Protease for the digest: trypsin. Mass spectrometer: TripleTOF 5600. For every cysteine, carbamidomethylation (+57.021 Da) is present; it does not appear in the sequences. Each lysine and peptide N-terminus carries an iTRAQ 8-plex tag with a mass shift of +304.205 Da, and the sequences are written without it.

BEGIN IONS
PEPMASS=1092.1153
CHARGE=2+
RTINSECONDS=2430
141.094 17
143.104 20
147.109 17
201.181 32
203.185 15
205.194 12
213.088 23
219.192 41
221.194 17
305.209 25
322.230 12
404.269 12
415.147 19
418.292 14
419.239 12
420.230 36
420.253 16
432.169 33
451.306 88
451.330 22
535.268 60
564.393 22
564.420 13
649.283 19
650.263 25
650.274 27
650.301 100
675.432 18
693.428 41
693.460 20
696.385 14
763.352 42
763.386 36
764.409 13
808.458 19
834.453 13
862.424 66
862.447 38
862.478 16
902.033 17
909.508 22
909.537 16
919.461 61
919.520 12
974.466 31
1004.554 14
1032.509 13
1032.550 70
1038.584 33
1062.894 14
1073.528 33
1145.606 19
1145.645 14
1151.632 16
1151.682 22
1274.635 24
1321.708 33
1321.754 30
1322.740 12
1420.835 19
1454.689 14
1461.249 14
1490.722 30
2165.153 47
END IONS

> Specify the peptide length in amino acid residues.
14 residues long.

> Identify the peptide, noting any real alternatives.
DDDIVGILETDEIK (0.99)

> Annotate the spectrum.
535.268	b2
564.393	y2
650.301	b3
675.432	y3-H2O
763.386	b4
808.458	y4
834.453	a5
862.447	b5
909.508	y5
919.461	b6
1004.554	a7
1032.550	b7
1145.645	b8
1151.632	y7
1321.754	y9
1420.835	y10

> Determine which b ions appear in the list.
b2, b3, b4, b5, b6, b7 and b8.

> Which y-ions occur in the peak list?
y2, y4, y5, y7, y9 and y10.